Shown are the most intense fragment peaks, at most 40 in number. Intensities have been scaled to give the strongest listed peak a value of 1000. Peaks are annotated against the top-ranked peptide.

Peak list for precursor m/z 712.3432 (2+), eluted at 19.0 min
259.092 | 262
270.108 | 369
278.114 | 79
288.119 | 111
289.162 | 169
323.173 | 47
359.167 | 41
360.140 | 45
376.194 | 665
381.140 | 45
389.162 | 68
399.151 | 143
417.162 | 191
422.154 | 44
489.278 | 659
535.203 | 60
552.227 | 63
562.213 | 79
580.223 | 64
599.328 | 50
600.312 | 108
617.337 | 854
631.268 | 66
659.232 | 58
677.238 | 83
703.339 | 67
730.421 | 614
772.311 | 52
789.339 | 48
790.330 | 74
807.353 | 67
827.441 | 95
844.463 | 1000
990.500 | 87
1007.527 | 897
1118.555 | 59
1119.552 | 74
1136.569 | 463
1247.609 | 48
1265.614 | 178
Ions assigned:
y2 +NR 289.162
y3 +S 376.194
y4 +L 489.278
y5 +Q 617.337
y6 +L 730.421
y7 +N 844.463
y8 +Y 1007.527
y9 +E 1136.569
y10 +E 1265.614
b3 +GTE 288.119
b4 +E 417.162
b5 +Y 580.223
b7 +NL 807.353
y3-NH3 359.167
y5-H2O 599.328
y5-NH3 600.312
y7-NH3 827.441
y8-NH3 990.500
y9-H2O 1118.555
y9-NH3 1119.552
y10-H2O 1247.609
b3-H2O 270.108
b4-H2O 399.151
b5-H2O 562.213
b6-NH3 677.238
b7-H2O 789.339
b7-NH3 790.330
a5 552.227
precursor-H2O++ 703.339
int EE 259.092
int YN 278.114
int TEE 360.140
int EEY 422.154
Best match: GTEEYNLQLSNR
Confidence: almost certain
Modified residues: none
Calculated mass: 1422.6739 Da
Precursor mass error: -1.5 ppm
Matched intensity: 95%
Bond coverage: 9 of 11
Species: Myxococcus xanthus
Order not fixed by the main ion series: G1-T2, N11-R12

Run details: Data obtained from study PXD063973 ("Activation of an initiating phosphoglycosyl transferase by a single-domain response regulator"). The biological source of the sample is Myxococcus xanthus DK 1622. Experimental condition: strain: DK1622 background; material: cells. Proteolytic enzyme: trypsin. MS instrument: Orbitrap Exploris 480 | fragmentation: HCD.